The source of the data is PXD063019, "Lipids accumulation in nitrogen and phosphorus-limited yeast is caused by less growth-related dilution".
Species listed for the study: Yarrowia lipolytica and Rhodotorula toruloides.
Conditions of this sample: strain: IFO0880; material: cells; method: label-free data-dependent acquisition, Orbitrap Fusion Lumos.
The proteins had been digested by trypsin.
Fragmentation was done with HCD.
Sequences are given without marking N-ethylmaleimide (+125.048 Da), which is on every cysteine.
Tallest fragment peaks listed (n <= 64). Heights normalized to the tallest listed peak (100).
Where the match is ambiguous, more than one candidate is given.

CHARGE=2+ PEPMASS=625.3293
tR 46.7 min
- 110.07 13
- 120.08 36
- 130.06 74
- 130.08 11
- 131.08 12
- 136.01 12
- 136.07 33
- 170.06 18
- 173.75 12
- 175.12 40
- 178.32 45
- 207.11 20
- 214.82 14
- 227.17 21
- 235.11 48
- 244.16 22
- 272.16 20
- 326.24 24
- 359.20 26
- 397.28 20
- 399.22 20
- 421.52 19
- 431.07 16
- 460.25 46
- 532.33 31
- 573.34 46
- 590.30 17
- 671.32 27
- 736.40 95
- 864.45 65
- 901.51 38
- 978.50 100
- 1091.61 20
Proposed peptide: SAINQYLTSPR
Chance of being right: 99%
PTMs: none; Chemical formula: C54H88N16O18; Calculated monoisotopic mass: 1248.6463 Da; Matched intensity: 49%; Bonds covered: 8 of 10; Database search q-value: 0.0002; Measured neutral mass: 1248.644 Da; Order not shown by the fragments: S1-I3
Marked peaks:
- b9, 978.50
- y6, 736.40
- y7, 864.45
- y5, 573.34
- y4, 460.25
- y1, 175.12
- Imm-Y, 136.07
- y3, 359.20
- a3, 244.16
- internal LTSP, 399.22
- b3, 272.16
- a2, 131.08